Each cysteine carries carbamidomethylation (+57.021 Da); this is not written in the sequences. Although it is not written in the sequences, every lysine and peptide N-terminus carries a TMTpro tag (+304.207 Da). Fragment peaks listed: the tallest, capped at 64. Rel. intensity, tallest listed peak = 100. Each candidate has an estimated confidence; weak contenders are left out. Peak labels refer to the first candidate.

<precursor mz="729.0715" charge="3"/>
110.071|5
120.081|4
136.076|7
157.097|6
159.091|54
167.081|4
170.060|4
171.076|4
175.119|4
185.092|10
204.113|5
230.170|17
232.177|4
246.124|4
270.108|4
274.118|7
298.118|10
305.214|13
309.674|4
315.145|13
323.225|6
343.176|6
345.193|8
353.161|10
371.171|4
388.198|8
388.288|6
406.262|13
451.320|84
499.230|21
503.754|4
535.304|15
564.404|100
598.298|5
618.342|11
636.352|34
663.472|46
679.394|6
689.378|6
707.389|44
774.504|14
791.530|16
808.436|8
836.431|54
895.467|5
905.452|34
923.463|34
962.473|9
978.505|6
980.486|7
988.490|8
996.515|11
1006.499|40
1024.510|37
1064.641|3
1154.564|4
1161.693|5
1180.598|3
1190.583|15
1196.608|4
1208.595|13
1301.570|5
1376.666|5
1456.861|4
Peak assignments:
* 157.097 = int PS-CO
* 159.091 = immonium W
* 167.081 = int PS-H2O
* 185.092 = int PS
* 246.124 = int SW-CO
* 274.118 = int SW
* 305.214 = tag ion
* 315.145 = int WQ
* 353.161 = int PSW-H2O
* 371.171 = int PSW
* 406.262 = b1
* 451.320 = y1
* 499.230 = int PSWQ
* 535.304 = b2
* 564.404 = y2
* 598.298 = int PSWQV
* 618.342 = b3-H2O
* 636.352 = b3
* 663.472 = y3
* 679.394 = a4
* 689.378 = b4-H2O
* 707.389 = b4
* 774.504 = y4-NH3
* 791.530 = y4
* 808.436 = a5
* 836.431 = b5
* 895.467 = a6
* 905.452 = b6-H2O
* 923.463 = b6
* 996.515 = a7
* 1006.499 = b7-H2O
* 1024.510 = b7
* 1064.641 = y6
* 1161.693 = y7
* 1180.598 = a9
* 1190.583 = b9-H2O
* 1208.595 = b9
* 1376.666 = b10-H2O
Best match: TETAESTPSWQVLK - almost certain
Mods: only the fixed ones
Elemental formula: C85[13C]14H159N19[15N]4O31
Theoretical neutral mass: 2184.1923 Da
Error: +0.1 ppm
Bonds covered: 13 of 13
Species: Mus musculus
Measured neutral mass: 2184.193 Da
Residues whose order the peaks leave open: none

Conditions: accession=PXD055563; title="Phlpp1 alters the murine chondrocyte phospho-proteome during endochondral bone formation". Sample species: Mus musculus. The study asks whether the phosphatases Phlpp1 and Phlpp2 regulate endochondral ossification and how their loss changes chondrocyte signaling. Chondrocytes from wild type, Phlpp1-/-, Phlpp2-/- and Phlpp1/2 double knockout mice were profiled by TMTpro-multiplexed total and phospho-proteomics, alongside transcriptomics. The sample: material: chondrocytes; extract: total protein (unenriched); fraction: 04. Proteolysis was carried out with trypsin. The instrument used was Orbitrap Fusion Lumos.